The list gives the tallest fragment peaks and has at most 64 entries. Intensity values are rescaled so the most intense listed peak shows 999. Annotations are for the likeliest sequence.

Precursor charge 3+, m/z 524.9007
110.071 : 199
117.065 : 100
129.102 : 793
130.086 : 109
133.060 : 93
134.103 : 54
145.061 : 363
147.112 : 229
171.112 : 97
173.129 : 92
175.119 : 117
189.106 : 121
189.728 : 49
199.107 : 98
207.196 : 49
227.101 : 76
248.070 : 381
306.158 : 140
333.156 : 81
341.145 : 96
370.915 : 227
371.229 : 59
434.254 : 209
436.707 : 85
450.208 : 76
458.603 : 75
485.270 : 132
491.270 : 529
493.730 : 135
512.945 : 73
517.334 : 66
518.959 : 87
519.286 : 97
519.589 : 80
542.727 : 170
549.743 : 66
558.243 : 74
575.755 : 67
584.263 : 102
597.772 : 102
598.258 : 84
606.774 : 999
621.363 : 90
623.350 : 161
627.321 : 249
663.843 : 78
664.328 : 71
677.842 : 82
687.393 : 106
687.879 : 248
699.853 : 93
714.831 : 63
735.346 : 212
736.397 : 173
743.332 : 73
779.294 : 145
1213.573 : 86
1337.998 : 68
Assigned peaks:
m/z 147.11: y1+ +K
m/z 434.25: y3+ +MR
m/z 735.35: y6+ +GED
m/z 436.71: y7++ +H
m/z 493.73: y8++ +N
m/z 558.24: y9++ +E
m/z 606.77: y10++ +P
m/z 743.33: y13++ +GCI
m/z 145.06: b2+ +SG
m/z 248.07: b3+ +C
m/z 129.10: y1-H2O+
m/z 130.09: y1-NH3+
m/z 597.77: y10-H2O++
m/z 598.26: y10-NH3++
m/z 117.07: a2+
m/z 341.15: int. PEN
m/z 110.07: immonium H
First choice: SGCIPENHGEDMRK (0.99)
Modified residues: none | Share of listed intensity explained: 48% | Bonds covered: 10 of 13 | Source protein: Pseudouridylate synthase 1 homolog (PUS1, Q9Y606) | Residues: 123-136 | Species: Homo sapiens | Neutral mass: 1571.680 Da | Residues the ladder does not order: G9-D11, M12-R13

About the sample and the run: The study's record names Homo sapiens and Mus musculus. Digestion of the proteins employed trypsin. These spectra were measured on Q Exactive.